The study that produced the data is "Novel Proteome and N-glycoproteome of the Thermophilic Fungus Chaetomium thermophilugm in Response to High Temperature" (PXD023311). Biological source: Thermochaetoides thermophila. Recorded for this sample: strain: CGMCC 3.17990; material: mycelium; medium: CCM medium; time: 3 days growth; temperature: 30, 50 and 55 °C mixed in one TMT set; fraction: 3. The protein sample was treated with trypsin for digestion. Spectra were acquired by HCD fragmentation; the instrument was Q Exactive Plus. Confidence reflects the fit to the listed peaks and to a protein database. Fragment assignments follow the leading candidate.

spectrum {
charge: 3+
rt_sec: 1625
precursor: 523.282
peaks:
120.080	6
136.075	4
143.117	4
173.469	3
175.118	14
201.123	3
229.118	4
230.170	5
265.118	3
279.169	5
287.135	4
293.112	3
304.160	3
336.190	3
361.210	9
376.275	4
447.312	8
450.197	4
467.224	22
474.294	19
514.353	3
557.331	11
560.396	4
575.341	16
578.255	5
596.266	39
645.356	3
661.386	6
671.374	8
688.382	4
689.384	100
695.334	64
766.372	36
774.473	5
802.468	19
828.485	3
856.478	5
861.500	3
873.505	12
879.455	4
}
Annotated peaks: 175.118 y1+; 304.160 y2+; 467.224 y3+; 596.266 y4+; 695.334 y5+; 766.372 y6+; 879.455 y7+; 361.210 b1+; 474.294 b2+; 575.341 b3+; 689.384 b4+; 802.468 b5+; 873.505 b6+; 287.135 y2-NH3+; 450.197 y3-NH3+; 578.255 y4-H2O+; 557.331 b3-H2O+; 671.374 b4-H2O+; 856.478 b6-NH3+; 661.386 a4+; 774.473 a5+; 201.123 internal-VE-CO; 229.118 internal-VE; 265.118 internal-EY-CO; 293.112 internal-EY; 136.075 Imm-Y; 230.170 cleaved tag
Putative IDs:
1. [TMT6plex]-MLTNLAVEYER (0.99)
PTMs: a TMT 6/10/11-plex tag on the N-terminus
Formula: C66[13C]4H115N16[15N]O21S
Backbone bonds with an ion: 10 of 10
From protein: CRAL-TRIO domain-containing protein (CTHT_0016350, G0S286)
Residues: 149-159
Protein's organism: Chaetomium thermophilum
Observed mass: 1566.824 Da
Order not shown by the fragments: none